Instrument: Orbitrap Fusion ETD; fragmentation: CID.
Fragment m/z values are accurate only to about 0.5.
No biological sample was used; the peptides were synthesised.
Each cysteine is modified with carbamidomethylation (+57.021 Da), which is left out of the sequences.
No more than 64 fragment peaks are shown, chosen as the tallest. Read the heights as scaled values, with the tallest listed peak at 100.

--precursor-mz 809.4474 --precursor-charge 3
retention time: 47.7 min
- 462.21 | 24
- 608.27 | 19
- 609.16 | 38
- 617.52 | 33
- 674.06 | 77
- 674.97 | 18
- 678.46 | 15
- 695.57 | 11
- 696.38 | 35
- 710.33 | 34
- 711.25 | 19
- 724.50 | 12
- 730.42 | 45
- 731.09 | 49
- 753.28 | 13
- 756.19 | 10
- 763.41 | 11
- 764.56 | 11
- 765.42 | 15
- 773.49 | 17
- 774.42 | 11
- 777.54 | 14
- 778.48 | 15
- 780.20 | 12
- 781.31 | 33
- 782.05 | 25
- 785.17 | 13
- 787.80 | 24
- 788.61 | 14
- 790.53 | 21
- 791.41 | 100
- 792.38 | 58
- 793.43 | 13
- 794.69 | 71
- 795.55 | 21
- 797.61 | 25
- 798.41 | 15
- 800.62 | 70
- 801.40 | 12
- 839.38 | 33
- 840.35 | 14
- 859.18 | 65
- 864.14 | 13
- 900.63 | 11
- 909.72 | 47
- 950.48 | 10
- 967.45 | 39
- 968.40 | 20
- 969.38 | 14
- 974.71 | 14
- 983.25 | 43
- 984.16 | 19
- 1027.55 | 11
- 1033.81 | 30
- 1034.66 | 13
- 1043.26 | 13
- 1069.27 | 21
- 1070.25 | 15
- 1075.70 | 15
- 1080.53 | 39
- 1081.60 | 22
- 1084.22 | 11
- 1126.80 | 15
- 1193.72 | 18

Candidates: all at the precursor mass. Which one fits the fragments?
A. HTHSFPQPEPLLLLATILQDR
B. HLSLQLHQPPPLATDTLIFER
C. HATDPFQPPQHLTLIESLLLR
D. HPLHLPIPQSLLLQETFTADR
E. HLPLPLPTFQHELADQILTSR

Choice D, HPLHLPIPQSLLLQETFTADR. Matched b and y ions per candidate: 2 for A, 2 for B, 5 for C, 18 for D and 3 for E.

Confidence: 0.99
Marked peaks:
462.21 y4
609.16 y5
617.52 b11^2
674.06 b12^2
710.33 y6
711.25 y6 M+1
730.42 b13^2
794.69 b14^2
839.38 y7
840.35 y7 M+1
859.18 b15^2
900.63 b16-H2O^2
909.72 b16^2
967.45 y8
968.40 y8 M+1
983.25 b17^2
1033.81 b18^2
1069.27 b19^2
1080.53 y9
1081.60 y9 M+1
1126.80 b20^2
1193.72 y10